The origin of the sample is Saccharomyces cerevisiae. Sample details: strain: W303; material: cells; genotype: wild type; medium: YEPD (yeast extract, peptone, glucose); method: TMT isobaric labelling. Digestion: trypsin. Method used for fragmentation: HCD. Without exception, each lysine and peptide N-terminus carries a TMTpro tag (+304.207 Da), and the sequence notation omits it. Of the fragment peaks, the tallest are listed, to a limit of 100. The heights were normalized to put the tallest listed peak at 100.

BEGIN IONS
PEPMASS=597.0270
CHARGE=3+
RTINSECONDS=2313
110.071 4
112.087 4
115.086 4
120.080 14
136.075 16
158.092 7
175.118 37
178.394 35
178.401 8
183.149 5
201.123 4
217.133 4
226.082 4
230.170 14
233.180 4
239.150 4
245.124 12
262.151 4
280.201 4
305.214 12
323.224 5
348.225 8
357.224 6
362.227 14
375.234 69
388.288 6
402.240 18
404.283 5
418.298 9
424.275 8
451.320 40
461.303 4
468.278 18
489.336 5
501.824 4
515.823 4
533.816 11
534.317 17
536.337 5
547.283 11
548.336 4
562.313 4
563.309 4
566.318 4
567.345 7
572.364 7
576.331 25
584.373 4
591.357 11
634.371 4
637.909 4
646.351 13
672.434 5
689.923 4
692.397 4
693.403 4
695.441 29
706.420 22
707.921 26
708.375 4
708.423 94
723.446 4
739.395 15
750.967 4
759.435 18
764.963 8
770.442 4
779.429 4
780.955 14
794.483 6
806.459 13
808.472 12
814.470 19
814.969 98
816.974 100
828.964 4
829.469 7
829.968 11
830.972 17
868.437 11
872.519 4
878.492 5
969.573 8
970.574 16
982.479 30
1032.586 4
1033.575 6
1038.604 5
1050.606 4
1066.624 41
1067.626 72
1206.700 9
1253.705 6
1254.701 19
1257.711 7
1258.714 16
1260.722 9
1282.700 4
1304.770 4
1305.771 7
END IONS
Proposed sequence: YVRPPIIVGDLSR
Certainty: very strong
Close rivals: none
Mods: only the fixed ones; Explained intensity: 29%; Backbone bonds with an ion: 11 of 12; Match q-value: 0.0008; Protein: 5-methyltetrahydropteroyltriglutamate--homocysteine methyltransferase (MET6, P05694); Observed mass: 1788.059 Da; Residues whose order the peaks leave open: G9-D10
Fragment matches: {"112.087": "Imm-R-NH3", "136.075": "Imm-Y", "158.092": "y_1-NH3", "175.118": "y_1", "245.124": "y_2-NH3", "262.151": "y_2", "305.214": "intact tag", "357.224": "y_3-H2O", "362.227": "b_3 2+", "375.234": "y_3", "402.240": "b_4-NH3 2+", "468.278": "b_1", "515.823": "b_6 2+", "533.816": "y_10 2+", "547.283": "y_5", "567.345": "b_2", "572.364": "b_7 2+", "646.351": "y_6", "706.420": "b_3-NH3", "707.921": "b_10 2+", "723.446": "b_3", "759.435": "y_7", "872.519": "y_8", "969.573": "y_9", "1066.624": "y_10", "1304.770": "y_12-NH3"}